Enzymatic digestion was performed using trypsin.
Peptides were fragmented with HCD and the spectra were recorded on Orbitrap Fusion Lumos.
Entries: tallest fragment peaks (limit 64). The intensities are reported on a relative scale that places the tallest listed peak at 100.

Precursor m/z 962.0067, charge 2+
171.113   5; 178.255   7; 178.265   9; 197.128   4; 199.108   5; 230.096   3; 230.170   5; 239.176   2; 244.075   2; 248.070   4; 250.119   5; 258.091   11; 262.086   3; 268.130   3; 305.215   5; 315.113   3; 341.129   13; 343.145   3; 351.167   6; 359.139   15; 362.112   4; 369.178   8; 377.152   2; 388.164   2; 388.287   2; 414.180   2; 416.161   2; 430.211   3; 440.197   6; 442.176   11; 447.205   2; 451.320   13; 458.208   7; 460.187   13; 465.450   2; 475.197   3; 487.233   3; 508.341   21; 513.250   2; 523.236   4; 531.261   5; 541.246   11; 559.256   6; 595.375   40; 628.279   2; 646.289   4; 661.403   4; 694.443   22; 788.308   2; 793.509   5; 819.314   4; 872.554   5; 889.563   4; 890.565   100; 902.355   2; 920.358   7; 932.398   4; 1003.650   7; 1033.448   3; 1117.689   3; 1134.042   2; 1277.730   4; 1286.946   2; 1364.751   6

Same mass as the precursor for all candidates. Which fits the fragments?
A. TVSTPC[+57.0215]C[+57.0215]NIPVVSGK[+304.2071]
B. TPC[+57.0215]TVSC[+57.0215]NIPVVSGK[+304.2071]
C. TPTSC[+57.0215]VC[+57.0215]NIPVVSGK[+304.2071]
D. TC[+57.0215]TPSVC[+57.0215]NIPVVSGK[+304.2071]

B
Matched b and y ions per candidate: 12 for A, 17 for B, 13 for C and 14 for D.

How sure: confident
Fragment matches: a2 171.113, internal PV 197.128, b2 199.108, internal PC[+57.0215]-CO 230.096, internal C[+57.0215]T-H2O 244.075, internal SC[+57.0215] 248.070, internal PC[+57.0215] 258.091, internal C[+57.0215]T 262.086, cleaved tag 305.215, b3-H2O 341.129, b3 359.139, internal SC[+57.0215]N 362.112, internal C[+57.0215]NI 388.164, b4-H2O 442.176, y1 451.320, internal PC[+57.0215]TV 458.208, b4 460.187, internal SC[+57.0215]NI 475.197, y2 508.341, a5 531.261, b5-H2O 541.246, b5 559.256, y3 595.375, b6-H2O 628.279, b6 646.289, y4 694.443, b7-H2O 788.308, y5 793.509, y6-H2O 872.554, y6 890.565, b8-H2O 902.355, b8 920.358, y7 1003.650, b9 1033.448, y8 1117.689, y9 1277.730, y10 1364.751